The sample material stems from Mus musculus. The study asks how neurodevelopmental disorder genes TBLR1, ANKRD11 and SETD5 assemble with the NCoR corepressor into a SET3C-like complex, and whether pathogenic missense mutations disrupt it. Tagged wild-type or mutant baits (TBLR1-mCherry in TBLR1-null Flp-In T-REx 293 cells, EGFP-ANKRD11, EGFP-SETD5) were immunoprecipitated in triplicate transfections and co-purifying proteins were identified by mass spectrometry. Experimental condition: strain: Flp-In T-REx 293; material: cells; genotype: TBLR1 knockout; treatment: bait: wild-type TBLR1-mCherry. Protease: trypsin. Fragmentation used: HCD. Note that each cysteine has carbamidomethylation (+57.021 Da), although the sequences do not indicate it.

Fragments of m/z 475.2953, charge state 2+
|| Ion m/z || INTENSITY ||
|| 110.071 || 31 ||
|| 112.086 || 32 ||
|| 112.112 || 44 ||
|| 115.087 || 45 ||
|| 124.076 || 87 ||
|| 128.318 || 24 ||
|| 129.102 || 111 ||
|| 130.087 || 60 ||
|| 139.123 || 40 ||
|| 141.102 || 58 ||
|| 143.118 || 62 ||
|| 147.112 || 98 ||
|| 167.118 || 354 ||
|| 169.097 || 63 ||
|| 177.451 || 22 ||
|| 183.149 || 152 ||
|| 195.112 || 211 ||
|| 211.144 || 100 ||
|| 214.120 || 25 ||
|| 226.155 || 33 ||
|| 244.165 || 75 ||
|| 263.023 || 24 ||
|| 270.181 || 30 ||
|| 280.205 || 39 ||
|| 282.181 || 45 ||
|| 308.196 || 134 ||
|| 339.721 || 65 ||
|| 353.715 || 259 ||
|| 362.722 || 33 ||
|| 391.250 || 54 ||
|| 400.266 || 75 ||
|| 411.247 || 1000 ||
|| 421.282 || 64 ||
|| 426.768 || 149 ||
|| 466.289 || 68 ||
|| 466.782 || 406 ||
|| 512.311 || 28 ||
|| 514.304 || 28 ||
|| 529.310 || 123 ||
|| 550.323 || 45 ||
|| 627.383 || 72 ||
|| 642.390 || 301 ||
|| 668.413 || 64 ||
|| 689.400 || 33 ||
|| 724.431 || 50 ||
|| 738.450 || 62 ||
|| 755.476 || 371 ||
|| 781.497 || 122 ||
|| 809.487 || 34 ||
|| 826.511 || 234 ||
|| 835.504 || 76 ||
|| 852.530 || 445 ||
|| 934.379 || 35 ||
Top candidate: [Delta:H(2)C(2)]-PALLERPK, probability 55% / something unlisted, probability 45%
Neutral mass: 948.576 Da
Peak labels:
y1 147.112
y2 244.165
y3 400.266
y4 529.310
y5 642.390
y6 755.476
y7 826.511
b1 124.076
b2 195.112
b3 308.196
b4 421.282
b5 550.323
b6^2+ 353.715
y1-18 129.102
y1-17 130.087
y2-18 226.155
y6-17 738.450
y7-17 809.487
b6-17 689.400
a2 167.118
a3 280.205
precursor-18^2+ 466.289
precursor-17^2+ 466.782
immonium R-17 112.086